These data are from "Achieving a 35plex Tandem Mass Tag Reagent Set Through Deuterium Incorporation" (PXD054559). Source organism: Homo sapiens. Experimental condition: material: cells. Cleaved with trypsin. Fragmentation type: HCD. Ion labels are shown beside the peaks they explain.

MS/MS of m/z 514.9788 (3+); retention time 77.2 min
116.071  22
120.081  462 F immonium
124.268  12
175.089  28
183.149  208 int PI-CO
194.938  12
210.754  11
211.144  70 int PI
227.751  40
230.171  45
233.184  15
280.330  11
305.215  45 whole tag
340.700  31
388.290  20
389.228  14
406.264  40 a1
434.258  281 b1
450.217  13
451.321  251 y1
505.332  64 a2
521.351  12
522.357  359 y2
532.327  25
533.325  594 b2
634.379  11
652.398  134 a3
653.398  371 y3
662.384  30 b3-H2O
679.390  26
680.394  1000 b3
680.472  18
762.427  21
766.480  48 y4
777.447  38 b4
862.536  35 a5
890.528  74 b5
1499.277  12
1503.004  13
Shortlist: {"[TMTpro]-EVFPIMAK[TMTpro]": "99%"}
Formula: C60[13C]14H121N11[15N]4O17S
Calculated mass: 1541.9137 Da
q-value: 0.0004
Protein match: Mannose-1-phosphate guanylyltransferase catalytic subunit beta (GMPPB, Q9Y5P6)
Organism: Homo sapiens
Measured neutral mass: 1541.915 Da
Order taken from the database: none